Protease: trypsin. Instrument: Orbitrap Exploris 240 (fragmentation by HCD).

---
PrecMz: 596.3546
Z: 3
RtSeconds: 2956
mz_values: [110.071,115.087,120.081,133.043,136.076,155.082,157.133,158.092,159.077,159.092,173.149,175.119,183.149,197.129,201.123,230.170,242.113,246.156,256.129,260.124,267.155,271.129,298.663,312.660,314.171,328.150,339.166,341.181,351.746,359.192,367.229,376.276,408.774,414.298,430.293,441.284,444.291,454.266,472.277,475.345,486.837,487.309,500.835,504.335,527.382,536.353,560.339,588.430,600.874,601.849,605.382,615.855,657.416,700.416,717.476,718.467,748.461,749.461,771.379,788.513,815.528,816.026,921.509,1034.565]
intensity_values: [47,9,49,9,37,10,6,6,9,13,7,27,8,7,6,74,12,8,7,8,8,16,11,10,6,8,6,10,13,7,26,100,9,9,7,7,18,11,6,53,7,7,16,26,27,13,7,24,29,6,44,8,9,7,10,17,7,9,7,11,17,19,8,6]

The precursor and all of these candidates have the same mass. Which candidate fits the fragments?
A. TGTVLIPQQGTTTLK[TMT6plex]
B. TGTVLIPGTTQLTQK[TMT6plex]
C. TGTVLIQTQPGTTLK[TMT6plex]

B, TGTVLIPGTTQLTQK[TMT6plex].

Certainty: 99%
Peak labels:
  159.08 b2
  230.17 cleaved tag
  242.11 b3-18
  256.13 internal PGT
  260.12 b3
  341.18 b4-18
  359.19 b4
  376.28 y1
  454.27 b5-18
  472.28 b5
  487.31 y2-17
  504.34 y2
  601.85 y9^2
  605.38 y3
  718.47 y4